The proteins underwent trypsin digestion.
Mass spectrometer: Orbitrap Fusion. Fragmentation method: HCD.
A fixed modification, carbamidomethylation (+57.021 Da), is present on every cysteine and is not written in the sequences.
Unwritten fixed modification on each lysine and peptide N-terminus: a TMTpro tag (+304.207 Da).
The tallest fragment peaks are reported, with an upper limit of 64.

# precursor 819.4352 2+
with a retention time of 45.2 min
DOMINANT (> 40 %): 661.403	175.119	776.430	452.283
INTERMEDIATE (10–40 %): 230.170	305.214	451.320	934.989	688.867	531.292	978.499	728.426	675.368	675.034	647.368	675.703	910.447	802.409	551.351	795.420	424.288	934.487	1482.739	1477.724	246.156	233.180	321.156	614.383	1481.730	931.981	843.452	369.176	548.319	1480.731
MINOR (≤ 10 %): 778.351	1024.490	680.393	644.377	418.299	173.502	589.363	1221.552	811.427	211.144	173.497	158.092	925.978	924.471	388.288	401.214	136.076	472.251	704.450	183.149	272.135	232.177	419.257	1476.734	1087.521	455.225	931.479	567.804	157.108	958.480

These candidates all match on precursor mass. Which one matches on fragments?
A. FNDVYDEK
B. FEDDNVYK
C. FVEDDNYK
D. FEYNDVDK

Chosen: C (FVEDDNYK). Match counts for b and y ions: 2 for A, 4 for B, 12 for C and 2 for D.

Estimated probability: 99%
Annotated peaks: 452.283 b1, 305.214 whole tag, 451.320 y1, 728.426 y3, 910.447 b5, 551.351 b2, 795.420 b4, 424.288 a1, 614.383 y2, 843.452 y4, 1024.490 b6, 680.393 b3, 136.076 imm. Y, 1087.521 y6, 958.480 y5